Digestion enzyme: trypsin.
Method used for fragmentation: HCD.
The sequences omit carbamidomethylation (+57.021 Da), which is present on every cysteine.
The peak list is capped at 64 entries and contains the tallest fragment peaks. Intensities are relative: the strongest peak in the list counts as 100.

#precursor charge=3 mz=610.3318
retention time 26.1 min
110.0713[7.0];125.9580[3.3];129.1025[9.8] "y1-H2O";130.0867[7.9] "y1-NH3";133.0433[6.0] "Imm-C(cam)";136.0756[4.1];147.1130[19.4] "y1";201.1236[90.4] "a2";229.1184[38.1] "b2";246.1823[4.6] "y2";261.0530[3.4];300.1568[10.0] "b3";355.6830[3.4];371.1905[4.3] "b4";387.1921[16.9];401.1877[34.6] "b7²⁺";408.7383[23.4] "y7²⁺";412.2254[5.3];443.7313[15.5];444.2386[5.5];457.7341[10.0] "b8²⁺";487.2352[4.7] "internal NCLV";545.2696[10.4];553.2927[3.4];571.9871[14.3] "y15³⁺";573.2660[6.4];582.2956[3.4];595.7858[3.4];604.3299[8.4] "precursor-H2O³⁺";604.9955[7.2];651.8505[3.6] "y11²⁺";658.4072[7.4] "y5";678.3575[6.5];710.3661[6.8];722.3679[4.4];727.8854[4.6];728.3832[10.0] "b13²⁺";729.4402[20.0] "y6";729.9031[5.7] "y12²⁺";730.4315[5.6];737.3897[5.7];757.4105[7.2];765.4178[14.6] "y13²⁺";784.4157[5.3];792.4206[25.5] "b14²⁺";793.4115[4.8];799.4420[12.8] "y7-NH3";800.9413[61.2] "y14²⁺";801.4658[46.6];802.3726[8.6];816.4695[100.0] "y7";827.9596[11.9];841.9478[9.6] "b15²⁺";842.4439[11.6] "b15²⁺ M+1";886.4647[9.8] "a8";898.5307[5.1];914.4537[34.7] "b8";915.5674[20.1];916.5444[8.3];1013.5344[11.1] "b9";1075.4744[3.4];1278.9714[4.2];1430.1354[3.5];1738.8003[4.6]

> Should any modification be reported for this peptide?
Modifications to report: none.

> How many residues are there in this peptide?
16 residues in total.

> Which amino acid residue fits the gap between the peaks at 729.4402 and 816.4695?
A gap of 87.0293 fits serine (S), residue mass 87.0320.

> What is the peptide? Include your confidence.
#1 DLAARNCLVSAQRQVK | confident, 99%